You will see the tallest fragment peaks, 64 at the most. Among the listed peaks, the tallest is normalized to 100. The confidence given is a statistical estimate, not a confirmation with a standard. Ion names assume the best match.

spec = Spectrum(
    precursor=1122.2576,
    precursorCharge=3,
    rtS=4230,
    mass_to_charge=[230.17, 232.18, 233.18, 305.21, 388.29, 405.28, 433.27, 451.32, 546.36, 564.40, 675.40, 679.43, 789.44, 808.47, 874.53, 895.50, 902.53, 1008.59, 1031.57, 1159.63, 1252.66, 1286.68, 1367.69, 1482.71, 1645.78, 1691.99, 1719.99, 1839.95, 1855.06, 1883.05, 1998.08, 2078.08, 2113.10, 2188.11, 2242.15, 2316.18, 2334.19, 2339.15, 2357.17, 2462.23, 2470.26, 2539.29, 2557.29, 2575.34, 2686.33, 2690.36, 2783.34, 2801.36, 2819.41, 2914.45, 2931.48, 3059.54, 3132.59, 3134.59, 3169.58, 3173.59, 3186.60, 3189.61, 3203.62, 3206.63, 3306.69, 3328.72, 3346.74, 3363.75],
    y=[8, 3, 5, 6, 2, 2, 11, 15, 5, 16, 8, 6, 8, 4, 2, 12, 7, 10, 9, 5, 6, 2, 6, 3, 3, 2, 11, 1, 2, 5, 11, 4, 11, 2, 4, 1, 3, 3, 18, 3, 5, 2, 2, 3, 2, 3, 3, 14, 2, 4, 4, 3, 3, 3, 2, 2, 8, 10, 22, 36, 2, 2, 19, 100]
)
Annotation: 451.32 y1 +K(tmtpro) | 564.40 y2 +I | 679.43 y3 +D | 808.47 y4 +E | 895.50 y5 +S | 1008.59 y6 +I | 1252.66 y8 +ED | 1367.69 y9 +D | 1482.71 y10 +D | 1645.78 y11 +Y | 2078.08 y12 +K(tmtpro) | 2334.19 y14 +QQ | 2690.36 y17 +NLE | 2819.41 y18 +E | 433.27 b1 +(tmtpro)-Q | 546.36 b2 +L | 675.40 b3 +E | 789.44 b4 +N | 902.53 b5 +L | 1031.57 b6 +E | 1159.63 b7 +Q | 1719.99 b9 +QK(tmtpro) | 1883.05 b10 +Y | 1998.08 b11 +D | 2113.10 b12 +D | 2242.15 b13 +E | 2357.17 b14 +D | 2470.26 b15 +I | 2557.29 b16 +S | 2686.33 b17 +E | 2801.36 b18 +D | 2914.45 b19 +I | 2188.11 y13-H2O | 2316.18 y14-H2O | 2339.15 b14-H2O | 2539.29 b16-H2O | 2783.34 b18-H2O | 405.28 a1 | 874.53 a5 | 1691.99 a9 | 1855.06 a10 | 305.21 tag ion
Putative peptide: (tmtpro)-QLENLEQQK(tmtpro)YDDEDISEDIK(tmtpro)
Match confidence: near certain, 99%
Chemical formula: C127[13C]21H237N29[15N]6O52 | Theoretical neutral mass: 3363.7503 Da | Error: +0.2 ppm | Explained intensity: 52% | Cleavages seen: 19 of 19 | Protein: V-type proton ATPase subunit H (Atp6v1h, A0A8I5ZWI2) | Precursor neutral mass: 3363.751 Da | Stretches of unproven order: none

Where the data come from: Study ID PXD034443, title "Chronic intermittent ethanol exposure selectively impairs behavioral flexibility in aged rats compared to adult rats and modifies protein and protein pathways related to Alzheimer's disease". This one is from Rattus norvegicus. Sample conditions: material: hippocampus; time: aged (70 weeks old at start); tmt mix: ethanol gavage and water gavage rats; fraction: 13. The peptides result from digestion with trypsin. Acquired on Q Exactive HF.